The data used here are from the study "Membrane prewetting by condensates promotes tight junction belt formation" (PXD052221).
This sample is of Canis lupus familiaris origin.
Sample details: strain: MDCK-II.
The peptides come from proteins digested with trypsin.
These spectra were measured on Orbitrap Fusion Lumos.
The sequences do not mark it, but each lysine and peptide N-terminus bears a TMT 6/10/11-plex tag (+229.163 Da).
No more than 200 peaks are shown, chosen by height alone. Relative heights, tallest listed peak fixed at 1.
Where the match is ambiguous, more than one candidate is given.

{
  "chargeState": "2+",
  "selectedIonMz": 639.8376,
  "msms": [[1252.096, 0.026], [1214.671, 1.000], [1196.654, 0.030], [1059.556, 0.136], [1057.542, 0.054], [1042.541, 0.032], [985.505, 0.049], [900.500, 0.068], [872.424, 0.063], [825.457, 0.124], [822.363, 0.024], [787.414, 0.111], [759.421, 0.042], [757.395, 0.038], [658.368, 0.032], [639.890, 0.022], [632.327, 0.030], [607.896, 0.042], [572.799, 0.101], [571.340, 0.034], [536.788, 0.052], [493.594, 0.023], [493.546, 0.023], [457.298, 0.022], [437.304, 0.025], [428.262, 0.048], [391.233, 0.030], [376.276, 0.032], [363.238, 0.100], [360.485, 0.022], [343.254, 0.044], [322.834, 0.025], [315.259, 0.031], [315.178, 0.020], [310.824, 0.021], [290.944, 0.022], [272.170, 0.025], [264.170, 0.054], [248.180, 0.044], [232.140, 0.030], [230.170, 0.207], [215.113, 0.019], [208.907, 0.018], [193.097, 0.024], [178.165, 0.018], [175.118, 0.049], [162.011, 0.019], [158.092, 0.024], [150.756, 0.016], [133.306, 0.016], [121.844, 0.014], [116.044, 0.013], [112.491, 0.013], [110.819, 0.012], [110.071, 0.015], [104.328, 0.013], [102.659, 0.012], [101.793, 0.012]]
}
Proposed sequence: LNNSELM(ox)GR (0.99)
Elemental formula: C49[13C]4H92N15[15N]O18S
Mass error: +0.4 ppm
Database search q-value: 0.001
Protein match: RNA-binding protein 34 (RBM34, A0A8C0MDS3)
Protein's organism: Canis lupus
Precursor neutral mass: 1277.661 Da
Stretches of unproven order: none
Fragment annotation:
mz,ion
158.092,y1-NH3
175.118,y1
215.113,y2-NH3
230.170,whole tag
232.140,y2
315.178,y3-CH4SO
315.259,a1
343.254,b1
428.262,y4-CH4SO
457.298,b2
571.340,b3
658.368,b4
759.421,a5
787.414,b5
872.424,y8-CH4SO
900.500,b6